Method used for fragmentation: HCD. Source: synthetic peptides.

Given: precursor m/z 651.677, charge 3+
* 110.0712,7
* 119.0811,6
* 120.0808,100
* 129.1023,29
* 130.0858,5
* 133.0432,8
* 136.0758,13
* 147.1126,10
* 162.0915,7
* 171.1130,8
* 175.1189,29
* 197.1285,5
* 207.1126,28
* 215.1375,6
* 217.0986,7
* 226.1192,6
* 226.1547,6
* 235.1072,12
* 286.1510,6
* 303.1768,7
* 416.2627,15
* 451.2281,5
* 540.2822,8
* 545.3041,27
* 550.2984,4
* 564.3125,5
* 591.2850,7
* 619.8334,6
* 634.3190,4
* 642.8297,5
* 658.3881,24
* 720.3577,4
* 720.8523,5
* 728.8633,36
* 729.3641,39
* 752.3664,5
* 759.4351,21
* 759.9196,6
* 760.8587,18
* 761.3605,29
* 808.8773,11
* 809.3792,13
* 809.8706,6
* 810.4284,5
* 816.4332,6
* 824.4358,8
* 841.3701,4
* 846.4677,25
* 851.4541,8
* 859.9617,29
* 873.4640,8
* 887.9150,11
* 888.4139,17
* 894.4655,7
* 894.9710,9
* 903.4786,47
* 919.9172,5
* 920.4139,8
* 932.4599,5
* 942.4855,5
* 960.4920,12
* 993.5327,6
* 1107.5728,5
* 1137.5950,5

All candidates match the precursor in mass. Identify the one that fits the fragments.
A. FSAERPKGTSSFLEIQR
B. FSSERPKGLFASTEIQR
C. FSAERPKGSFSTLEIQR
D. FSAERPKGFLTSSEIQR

Candidate C. In terms of matched b and y ions, the counts are 14 for A, 8 for B, 19 for C and 13 for D.

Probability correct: 0.99
Peak annotations: 175.1189: y_1; 303.1768: y_2; 416.2627: y_3; 545.3041: y_4; 658.3881: y_5; 759.4351: y_6; 846.4677: y_7; 993.5327: y_8; 1137.5950: y_10; 759.9196: y_13++; 824.4358: y_14++; 859.9617: y_15++; 903.4786: y_16++; 235.1072: b_2; 591.2850: b_5; 816.4332: b_7; 873.4640: b_8; 960.4920: b_9; 1107.5728: b_10; 286.1510: y_2-NH3; 851.4541: y_15-NH3++; 894.4655: y_16-H2O++; 894.9710: y_16-NH3++; 217.0986: b_2-H2O; 942.4855: b_9-H2O; 760.8587: b_14-NH3++; 207.1126: a_2; 197.1285: int(TL-H2O); 215.1375: int(TL); 226.1547: int(PK); 120.0808: imm F; 761.3605: b_14-NH3++ isotope